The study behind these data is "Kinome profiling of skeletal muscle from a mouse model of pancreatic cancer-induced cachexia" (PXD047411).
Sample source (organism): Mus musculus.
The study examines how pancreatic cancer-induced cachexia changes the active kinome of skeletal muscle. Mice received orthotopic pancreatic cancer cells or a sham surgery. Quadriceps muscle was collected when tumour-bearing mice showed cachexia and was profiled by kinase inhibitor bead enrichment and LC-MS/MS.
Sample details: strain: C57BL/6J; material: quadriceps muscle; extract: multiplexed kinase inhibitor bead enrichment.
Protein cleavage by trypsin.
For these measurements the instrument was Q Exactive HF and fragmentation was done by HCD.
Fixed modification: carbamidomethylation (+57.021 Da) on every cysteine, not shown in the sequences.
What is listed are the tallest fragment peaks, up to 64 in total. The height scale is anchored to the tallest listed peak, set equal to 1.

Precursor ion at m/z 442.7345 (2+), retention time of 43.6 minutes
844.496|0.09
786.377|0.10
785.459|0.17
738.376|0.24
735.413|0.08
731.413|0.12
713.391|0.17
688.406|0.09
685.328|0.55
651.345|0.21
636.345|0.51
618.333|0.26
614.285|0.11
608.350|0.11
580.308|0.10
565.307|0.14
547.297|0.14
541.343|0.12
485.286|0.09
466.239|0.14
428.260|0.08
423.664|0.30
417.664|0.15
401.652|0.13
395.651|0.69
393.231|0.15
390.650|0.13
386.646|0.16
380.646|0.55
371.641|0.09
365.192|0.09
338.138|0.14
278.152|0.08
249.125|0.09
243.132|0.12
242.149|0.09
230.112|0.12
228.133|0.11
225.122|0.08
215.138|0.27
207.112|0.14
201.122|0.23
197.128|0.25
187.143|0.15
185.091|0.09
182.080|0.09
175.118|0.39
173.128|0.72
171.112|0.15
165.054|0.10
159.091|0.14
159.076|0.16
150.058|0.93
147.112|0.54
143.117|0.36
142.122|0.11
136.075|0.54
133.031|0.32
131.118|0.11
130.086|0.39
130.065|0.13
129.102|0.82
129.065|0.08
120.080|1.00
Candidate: GGLHTVAVM - very strong
Formula: C38H65N11O11S
Monoisotopic mass: 883.4586 Da
Precursor mass error: -4.7 ppm
Explained intensity: 17%
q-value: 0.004
Protein's organism: Mus musculus
Neutral mass: 883.454 Da
Specificity: one end was not made by the enzyme
Assignments: 150.058: y1 | 228.133: b3 | 249.125: y2 | 365.192: b4 | 466.239: b5 | 547.297: b6-H2O | 565.307: b6 | 608.350: a7 | 618.333: b7-H2O | 636.345: b7 | 735.413: b8